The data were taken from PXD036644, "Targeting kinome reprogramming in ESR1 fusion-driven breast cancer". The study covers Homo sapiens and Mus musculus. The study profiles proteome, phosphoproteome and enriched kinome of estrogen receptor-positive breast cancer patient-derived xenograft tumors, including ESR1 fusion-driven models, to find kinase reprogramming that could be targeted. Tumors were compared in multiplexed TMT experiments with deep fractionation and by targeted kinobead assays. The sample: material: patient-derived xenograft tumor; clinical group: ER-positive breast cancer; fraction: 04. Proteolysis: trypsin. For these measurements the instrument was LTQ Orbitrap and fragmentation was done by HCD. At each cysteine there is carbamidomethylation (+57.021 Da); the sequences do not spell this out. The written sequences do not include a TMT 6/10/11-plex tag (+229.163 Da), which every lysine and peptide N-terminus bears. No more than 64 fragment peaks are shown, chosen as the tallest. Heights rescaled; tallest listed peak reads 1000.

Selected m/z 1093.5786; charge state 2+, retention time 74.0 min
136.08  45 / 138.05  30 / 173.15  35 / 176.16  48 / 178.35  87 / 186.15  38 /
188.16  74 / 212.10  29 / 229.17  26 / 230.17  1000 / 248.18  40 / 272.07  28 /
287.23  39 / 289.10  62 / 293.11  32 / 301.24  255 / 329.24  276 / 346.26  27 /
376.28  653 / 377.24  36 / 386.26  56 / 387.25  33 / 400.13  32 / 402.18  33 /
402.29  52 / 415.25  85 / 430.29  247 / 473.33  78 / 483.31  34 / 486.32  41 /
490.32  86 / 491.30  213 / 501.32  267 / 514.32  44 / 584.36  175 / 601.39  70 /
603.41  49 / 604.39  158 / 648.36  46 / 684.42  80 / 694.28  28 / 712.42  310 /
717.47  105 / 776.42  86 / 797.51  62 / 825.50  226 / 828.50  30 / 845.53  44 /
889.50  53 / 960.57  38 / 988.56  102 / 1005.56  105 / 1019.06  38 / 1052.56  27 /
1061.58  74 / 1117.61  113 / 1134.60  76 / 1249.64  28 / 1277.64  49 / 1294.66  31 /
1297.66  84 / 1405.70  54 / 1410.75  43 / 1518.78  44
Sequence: VTAM[Oxidation]QLYECQLIDK (confidence 99%)
Theoretical neutral mass: 2185.1529 Da
Precursor error: -4.7 ppm
Explained intensity: 80%
Cleavages seen: 13 of 13
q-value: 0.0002
Residues the ladder does not order: none
Interpreted peaks: 136.08 is imm(Y), 230.17 is intact tag, 289.10 is int. CQ, 293.11 is int. YE, 301.24 is a1, 329.24 is b1, 376.28 is y1, 402.18 is int. CQL, 402.29 is a2, 430.29 is b2, 473.33 is a3, 483.31 is b3-H2O, 491.30 is y2, 501.32 is b3, 584.36 is b4-CH4SO, 604.39 is y3, 648.36 is b4, 712.42 is b5-CH4SO, 717.47 is y4, 776.42 is b5, 825.50 is b6-CH4SO, 828.50 is y5-NH3, 845.53 is y5, 889.50 is b6, 988.56 is b7-CH4SO, 1005.56 is y6, 1052.56 is b7, 1061.58 is parent-CH4SO^2+, 1117.61 is b8-CH4SO, 1134.60 is y7, 1277.64 is b9-CH4SO, 1297.66 is y8, 1405.70 is b10-CH4SO, 1410.75 is y9, 1518.78 is b11-CH4SO